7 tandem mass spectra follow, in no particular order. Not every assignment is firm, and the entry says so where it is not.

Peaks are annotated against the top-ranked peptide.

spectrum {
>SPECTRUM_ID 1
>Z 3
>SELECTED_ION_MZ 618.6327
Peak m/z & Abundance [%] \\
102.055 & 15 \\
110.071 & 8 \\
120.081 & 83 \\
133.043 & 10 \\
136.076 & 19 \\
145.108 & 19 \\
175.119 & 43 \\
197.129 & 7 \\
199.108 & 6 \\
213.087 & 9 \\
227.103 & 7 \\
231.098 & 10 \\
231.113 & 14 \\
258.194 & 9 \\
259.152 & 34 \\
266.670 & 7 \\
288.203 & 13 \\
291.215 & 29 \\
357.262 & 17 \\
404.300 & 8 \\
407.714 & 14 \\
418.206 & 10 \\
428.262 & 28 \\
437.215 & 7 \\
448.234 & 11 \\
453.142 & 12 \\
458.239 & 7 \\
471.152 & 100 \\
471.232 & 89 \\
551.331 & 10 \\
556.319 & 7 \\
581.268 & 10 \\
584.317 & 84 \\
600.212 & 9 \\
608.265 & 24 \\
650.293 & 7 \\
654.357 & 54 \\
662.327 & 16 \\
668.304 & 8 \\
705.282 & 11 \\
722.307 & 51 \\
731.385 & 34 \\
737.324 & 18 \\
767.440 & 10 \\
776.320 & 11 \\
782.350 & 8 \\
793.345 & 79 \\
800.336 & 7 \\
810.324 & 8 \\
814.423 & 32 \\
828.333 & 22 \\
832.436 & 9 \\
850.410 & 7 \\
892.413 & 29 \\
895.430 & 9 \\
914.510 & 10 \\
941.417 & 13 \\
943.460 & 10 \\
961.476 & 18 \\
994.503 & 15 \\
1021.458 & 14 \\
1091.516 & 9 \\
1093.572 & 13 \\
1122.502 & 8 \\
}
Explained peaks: {"y1": 175.119, "y2": 288.203, "y3": 448.234, "y4": 608.265, "y5": 722.307, "y6": 793.345, "y7": 892.413, "y8": 1021.458, "y9": 1122.502, "b1": 259.152, "b3": 471.232, "b4": 584.317, "b5": 731.385, "b6": 832.436, "b7": 961.476, "y5-17": 705.282, "y6-17": 776.320, "b6-18": 814.423, "b7-18": 943.460, "a4": 556.319, "int. PD": 213.087, "int. TE": 231.098, "imm. E": 102.055, "imm. F": 120.081, "imm. C(cam)": 133.043, "whole tag": 145.108}
Assignment: [+144.1021]-NPDIFTEVANC[+57.0215]C[+57.0215]IR isolated at M+1 - very strong
PTMs: an iTRAQ 4-plex tag on the N-terminus, carbamidomethylation on C11 and carbamidomethylation on C12; Intensity explained: 57%; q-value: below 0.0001; Species: Mus musculus; Precursor neutral mass: 1852.876 Da (M+1 peak)

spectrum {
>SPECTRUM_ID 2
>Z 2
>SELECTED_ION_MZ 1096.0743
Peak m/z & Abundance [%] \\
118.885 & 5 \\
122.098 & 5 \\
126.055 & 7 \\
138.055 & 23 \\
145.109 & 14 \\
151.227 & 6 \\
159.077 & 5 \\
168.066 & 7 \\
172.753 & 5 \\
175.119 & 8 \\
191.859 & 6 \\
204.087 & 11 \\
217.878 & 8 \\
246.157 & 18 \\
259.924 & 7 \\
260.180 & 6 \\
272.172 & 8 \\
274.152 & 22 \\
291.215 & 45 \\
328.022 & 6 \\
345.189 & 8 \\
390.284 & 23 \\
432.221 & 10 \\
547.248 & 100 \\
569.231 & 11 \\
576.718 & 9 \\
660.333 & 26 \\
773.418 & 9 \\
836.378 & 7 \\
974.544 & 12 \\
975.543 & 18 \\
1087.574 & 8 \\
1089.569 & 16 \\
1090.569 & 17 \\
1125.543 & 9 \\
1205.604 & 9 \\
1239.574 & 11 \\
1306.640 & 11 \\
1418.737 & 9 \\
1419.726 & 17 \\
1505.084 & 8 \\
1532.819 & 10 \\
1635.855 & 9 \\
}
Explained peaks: {"y1": 291.215, "y2": 390.284, "y8": 1089.569, "y11": 1418.737, "b1": 274.152, "b2": 345.189, "b3": 432.221, "b4": 547.248, "b5": 660.333, "b6": 773.418, "b10": 1239.574, "a1": 246.157, "int. AS": 159.077, "whole tag": 145.109, "y8 isotope": 1090.569}
Assignment: [+144.1021]-EASDIILTDDNFTSIVK[+144.1021], carrying a sodium ion in place of a proton (+21.982 Da) at an undetermined site - strong
Precursor neutral mass: 2190.134 Da

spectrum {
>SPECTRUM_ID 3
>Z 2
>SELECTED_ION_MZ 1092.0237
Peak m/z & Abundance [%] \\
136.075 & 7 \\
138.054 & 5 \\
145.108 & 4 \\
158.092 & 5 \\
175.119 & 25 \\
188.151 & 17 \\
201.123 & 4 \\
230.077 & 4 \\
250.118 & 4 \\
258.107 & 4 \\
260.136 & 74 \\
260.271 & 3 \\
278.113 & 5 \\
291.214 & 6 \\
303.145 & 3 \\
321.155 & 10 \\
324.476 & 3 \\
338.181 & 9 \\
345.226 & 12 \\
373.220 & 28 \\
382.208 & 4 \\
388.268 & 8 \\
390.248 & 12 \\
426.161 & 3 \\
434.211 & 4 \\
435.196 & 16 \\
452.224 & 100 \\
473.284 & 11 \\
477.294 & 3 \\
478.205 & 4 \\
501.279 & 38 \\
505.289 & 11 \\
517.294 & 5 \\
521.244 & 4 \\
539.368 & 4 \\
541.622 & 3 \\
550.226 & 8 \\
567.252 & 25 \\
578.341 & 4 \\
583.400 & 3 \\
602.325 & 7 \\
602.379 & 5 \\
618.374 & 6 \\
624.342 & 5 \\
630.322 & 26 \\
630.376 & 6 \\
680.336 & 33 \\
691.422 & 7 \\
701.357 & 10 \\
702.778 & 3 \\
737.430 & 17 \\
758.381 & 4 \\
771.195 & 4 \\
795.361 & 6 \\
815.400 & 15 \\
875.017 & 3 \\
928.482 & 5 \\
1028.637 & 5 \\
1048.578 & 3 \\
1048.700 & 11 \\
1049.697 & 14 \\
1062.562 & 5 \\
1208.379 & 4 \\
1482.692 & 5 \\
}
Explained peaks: {"y1": 175.119, "y2": 338.181, "y3": 452.224, "y4": 567.252, "y5": 680.336, "y6": 795.361, "y13": 1482.692, "b1": 260.136, "b2": 373.220, "b3": 501.279, "b4": 630.322, "b5": 701.357, "b6": 758.381, "b7": 815.400, "b8": 928.482, "y1-17": 158.092, "y2-17": 321.155, "y3-18": 434.211, "y3-17": 435.196, "y4-17": 550.226, "a2": 345.226, "a3": 473.284, "a4": 602.325, "int. TV": 201.123, "int. N[+0.9840]N": 230.077, "int. NY-28": 250.118, "int. QE": 258.107, "int. NY": 278.113, "imm. Y": 136.075, "whole tag": 145.108}
Assignment: [+144.1021]-DIQEAGGIMTVEDLN[+0.9840]NYR - very strong
PTMs: an iTRAQ 4-plex tag on the N-terminus and deamidation on N15; Intensity explained: 71%; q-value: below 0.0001; Species: Mus musculus; Precursor neutral mass: 2182.033 Da

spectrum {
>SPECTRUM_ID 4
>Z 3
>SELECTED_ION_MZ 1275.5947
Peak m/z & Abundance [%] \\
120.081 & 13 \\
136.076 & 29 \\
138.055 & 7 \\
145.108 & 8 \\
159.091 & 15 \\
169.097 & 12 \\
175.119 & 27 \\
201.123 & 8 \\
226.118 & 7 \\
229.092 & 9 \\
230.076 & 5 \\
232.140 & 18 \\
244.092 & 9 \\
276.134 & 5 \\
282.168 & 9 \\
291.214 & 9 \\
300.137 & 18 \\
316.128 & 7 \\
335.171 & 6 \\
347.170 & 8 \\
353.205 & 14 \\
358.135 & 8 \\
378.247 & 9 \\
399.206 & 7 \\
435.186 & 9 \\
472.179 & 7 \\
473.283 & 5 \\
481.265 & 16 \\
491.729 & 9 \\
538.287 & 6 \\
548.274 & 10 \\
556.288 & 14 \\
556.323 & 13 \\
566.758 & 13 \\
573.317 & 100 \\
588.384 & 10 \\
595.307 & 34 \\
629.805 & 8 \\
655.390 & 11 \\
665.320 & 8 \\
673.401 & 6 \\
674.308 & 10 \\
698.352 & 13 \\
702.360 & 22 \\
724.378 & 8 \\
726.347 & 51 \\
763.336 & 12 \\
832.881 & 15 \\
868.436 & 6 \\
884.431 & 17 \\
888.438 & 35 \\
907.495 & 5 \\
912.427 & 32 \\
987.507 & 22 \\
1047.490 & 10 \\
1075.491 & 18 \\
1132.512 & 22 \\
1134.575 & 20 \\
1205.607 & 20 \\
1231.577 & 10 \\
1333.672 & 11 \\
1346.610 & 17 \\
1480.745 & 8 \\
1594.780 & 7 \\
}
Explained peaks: {"y1": 175.119, "y5": 573.317, "y6": 702.360, "y7": 888.438, "y8": 987.507, "y9": 1134.575, "y10": 1205.607, "y11": 1333.672, "y12": 1480.745, "y13": 1594.780, "b1": 282.168, "b2": 353.205, "b3": 481.265, "b4": 538.287, "b5": 595.307, "b6": 726.347, "b7": 912.427, "b8": 1075.491, "b9": 1132.512, "b9^2": 566.758, "b10": 1231.577, "b11": 1346.610, "y5-17": 556.288, "a6": 698.352, "a7": 884.431, "a8": 1047.490, "int. PA": 169.097, "int. NN[+0.9840]": 230.076, "int. EN": 244.092, "int. FQ": 276.134, "int. PAM": 300.137, "int. WE": 316.128, "int. FQA": 347.170, "int. PAMV": 399.206, "int. YGVD": 435.186, "imm. F": 120.081, "imm. Y": 136.076, "imm. W": 159.091, "whole tag": 145.108}
Assignment: [+144.1021]-HAQGGMWYGVDINN[+0.9840]ENIADNFQAFVWEPAMVR - very weak; alternatively [+144.1021]-HAQGGMWYGVDINNEN[+0.9840]IADNFQAFVWEPAMVR - very weak; alternatively [+144.1021]-HAQGGMWYGVDIN[+0.9840]NENIADNFQAFVWEPAMVR - very weak; alternatively [+144.1021]-HAQGGMWYGVDINNENIADNFQAFVWEPAMVR isolated at M+1 - very weak
A deamidated peptide is hard to tell from a heavier isotope of the unmodified one.
Species: Mus musculus; Precursor neutral mass: 3823.762 Da

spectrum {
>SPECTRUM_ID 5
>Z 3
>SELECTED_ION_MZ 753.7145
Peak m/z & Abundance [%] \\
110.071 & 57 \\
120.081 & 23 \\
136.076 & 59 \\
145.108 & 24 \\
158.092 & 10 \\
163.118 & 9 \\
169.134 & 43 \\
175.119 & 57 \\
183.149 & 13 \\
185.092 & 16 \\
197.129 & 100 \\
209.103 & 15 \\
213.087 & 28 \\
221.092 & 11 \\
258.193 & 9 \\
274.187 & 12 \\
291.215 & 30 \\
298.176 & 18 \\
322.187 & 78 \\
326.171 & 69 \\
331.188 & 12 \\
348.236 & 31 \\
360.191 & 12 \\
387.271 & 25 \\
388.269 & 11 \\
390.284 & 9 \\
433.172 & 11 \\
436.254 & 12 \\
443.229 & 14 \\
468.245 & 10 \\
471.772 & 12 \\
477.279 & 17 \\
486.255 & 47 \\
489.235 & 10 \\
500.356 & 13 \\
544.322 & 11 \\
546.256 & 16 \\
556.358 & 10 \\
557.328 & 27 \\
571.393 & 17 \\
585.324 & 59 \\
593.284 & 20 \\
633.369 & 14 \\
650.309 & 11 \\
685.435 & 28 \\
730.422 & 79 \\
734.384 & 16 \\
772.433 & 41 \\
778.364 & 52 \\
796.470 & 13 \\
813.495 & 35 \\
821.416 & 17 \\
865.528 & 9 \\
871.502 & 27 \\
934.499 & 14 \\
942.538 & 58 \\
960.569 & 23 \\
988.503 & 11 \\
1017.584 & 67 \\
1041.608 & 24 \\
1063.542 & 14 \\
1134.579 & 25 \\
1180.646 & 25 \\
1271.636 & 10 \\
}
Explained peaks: {"y1": 175.119, "y2": 322.187, "y6": 734.384, "y7": 821.416, "y8": 934.499, "y9": 1063.542, "y10": 1134.579, "y11": 1271.636, "b1": 331.188, "b3": 593.284, "b4": 650.309, "b5": 778.364, "b7": 988.503, "y1-17": 158.092, "int. LSP": 298.176, "imm. H": 110.071, "imm. F": 120.081, "whole tag": 145.108}
Assignment: [+144.1021]-WFN[+0.9840]GQPIHAELSPVTDFR - very strong
PTMs: an iTRAQ 4-plex tag on the N-terminus and deamidation on N3; Intensity explained: 28%; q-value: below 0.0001; Species: Mus musculus; Precursor neutral mass: 2258.122 Da

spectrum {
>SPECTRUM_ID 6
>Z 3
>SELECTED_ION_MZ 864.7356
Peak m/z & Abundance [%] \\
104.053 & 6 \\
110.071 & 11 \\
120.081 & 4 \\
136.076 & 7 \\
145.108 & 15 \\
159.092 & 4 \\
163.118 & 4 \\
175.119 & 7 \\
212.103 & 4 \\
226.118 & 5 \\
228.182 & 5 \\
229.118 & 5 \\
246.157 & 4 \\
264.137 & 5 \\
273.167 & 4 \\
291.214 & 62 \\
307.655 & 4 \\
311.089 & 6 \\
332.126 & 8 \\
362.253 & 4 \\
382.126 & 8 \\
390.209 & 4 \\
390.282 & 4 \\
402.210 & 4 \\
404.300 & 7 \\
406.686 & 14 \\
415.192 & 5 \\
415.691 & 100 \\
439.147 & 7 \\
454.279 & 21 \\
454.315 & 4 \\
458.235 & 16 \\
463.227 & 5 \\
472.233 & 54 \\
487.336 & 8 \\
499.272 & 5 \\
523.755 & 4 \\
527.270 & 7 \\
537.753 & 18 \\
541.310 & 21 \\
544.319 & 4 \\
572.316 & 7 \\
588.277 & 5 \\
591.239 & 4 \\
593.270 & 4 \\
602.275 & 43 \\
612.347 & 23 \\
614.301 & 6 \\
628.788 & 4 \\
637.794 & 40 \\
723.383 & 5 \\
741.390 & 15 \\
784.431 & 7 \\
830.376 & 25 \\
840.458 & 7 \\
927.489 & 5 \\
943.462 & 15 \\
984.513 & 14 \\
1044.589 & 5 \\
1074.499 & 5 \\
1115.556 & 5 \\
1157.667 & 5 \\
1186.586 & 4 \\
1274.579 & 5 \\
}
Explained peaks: {"y1": 291.214, "y2": 454.279, "y3": 541.310, "y4": 612.347, "y5": 741.390, "y6": 840.458, "y7": 927.489, "y8": 984.513, "y9": 1115.556, "y10": 1186.586, "b3": 390.209, "b4": 527.270, "b4^2": 264.137, "b5": 614.301, "b5^2": 307.655, "b7": 830.376, "b7^2": 415.691, "b8": 943.462, "b8^2": 472.233, "b9": 1074.499, "b9^2": 537.753, "b10^2": 602.275, "b11": 1274.579, "b11^2": 637.794, "y5-18": 723.383, "b7-18^2": 406.686, "b8-18^2": 463.227, "b10-18^2": 593.270, "b11-18^2": 628.788, "a4": 499.272, "int. DL": 229.118, "int. MEA": 332.126, "imm. M": 104.053, "imm. H": 110.071, "imm. Y": 136.076, "whole tag": 145.108}
Assignment: [+144.1021]-ASSHSTDLMEAMAMGSVEASYK[+144.1021] isolated at M+1 - very strong
PTMs: an iTRAQ 4-plex tag on the N-terminus and an iTRAQ 4-plex tag on K22; Intensity explained: 79%; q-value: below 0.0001; Species: Mus musculus; Precursor neutral mass: 2591.185 Da (M+1 peak)

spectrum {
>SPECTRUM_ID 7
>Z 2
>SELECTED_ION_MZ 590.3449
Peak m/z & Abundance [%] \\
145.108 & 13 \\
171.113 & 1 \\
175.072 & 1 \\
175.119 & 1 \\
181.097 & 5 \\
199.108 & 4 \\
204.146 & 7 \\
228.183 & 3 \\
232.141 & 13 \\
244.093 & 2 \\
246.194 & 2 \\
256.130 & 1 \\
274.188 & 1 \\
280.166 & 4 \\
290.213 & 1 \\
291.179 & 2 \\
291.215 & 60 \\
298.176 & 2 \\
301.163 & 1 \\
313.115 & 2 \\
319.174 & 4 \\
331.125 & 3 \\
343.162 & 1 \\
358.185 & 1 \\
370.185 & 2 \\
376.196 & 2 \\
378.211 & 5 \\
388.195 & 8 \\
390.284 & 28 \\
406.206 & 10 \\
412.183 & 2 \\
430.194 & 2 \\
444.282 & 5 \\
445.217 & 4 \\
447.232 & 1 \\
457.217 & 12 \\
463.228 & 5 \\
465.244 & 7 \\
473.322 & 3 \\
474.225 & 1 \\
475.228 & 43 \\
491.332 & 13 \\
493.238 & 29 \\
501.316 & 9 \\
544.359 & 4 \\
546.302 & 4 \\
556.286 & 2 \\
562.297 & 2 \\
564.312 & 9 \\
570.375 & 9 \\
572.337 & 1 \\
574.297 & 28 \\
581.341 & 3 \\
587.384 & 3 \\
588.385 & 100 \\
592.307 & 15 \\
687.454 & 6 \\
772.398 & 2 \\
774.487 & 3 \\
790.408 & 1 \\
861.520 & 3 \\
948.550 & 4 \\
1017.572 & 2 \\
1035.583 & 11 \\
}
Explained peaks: {"y1": 291.215, "y2": 390.284, "y3": 491.332, "y4": 588.385, "y5": 687.454, "y6": 774.487, "y7": 861.520, "y8": 948.550, "b1": 232.141, "b2": 319.174, "b3": 406.206, "b4": 493.238, "b5": 592.307, "b7": 790.408, "y1-17": 274.188, "y3-18": 473.322, "y4-18": 570.375, "b2-18": 301.163, "b3-18": 388.195, "b4-18": 475.228, "b5-18": 574.297, "b7-18": 772.398, "a1": 204.146, "a2": 291.179, "a3": 378.211, "a4": 465.244, "a5": 564.312, "prec-18^2": 581.341, "int. PT-28": 171.113, "int. SS": 175.072, "int. PT-18": 181.097, "int. PT": 199.108, "int. VPT-18": 280.166, "int. VPT": 298.176, "whole tag": 145.108}
Assignment: [+144.1021]-SSSSVPTVK[+144.1021] - very strong
PTMs: an iTRAQ 4-plex tag on the N-terminus and an iTRAQ 4-plex tag on K9; Intensity explained: 83%; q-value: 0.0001; Species: Mus musculus; Precursor neutral mass: 1178.675 Da

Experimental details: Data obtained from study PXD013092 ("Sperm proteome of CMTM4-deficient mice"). The analysed material came from Mus musculus. Sample conditions: material: sperm; itraq mix: Cmtm4 knockout and wild type. Cleavage enzyme: trypsin. MS/MS acquired on Q Exactive.